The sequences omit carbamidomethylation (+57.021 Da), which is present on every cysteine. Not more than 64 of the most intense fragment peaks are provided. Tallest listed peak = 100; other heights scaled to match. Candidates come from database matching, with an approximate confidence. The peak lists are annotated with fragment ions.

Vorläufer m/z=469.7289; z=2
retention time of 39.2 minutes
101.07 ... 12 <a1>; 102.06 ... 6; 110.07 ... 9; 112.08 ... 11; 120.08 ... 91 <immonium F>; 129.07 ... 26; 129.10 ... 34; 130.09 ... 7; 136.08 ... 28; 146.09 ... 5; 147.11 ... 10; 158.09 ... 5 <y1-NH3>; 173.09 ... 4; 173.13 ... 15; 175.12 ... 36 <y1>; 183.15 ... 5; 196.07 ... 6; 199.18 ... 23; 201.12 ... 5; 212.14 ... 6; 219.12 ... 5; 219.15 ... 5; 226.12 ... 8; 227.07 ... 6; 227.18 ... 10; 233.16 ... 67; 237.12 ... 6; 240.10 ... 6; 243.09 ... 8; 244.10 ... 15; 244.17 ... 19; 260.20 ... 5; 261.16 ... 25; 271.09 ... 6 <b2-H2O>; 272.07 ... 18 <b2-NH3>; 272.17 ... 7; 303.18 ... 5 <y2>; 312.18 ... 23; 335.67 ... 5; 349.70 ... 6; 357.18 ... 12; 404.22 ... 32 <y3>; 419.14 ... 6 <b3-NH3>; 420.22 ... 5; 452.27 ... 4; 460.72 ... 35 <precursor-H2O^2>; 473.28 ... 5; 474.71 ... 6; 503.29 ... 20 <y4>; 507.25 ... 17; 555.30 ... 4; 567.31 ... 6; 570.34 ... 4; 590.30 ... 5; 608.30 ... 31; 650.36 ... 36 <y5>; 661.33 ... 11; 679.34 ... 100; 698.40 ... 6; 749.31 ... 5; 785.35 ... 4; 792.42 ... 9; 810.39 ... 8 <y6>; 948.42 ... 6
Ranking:
  QCFVTQR: almost certain
Mods: only the fixed ones
Molecular formula: C39H63N13O12S
Monoisotopic mass: 937.4440 Da
Precursor error: -0.8 ppm
Explained intensity: 32%
From protein: Leucine-rich repeat transmembrane neuronal protein 1 (Lrrtm1, Q8K377)
Residues: 462-468
Probable second peptide in the scan: FLATSSTGR, 2+, precursor 470.25. Ions: 261.16 b2, 420.22 y4, 507.25 y5, 608.30 y6, 679.34 y7, 792.42 y8

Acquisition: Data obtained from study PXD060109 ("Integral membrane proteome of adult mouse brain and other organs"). This one is from Mus musculus. Experimental condition: genotype: wild type; material: forebrain; extract: integral membrane fraction (carbonate-extracted); time: adult. Digestion: trypsin.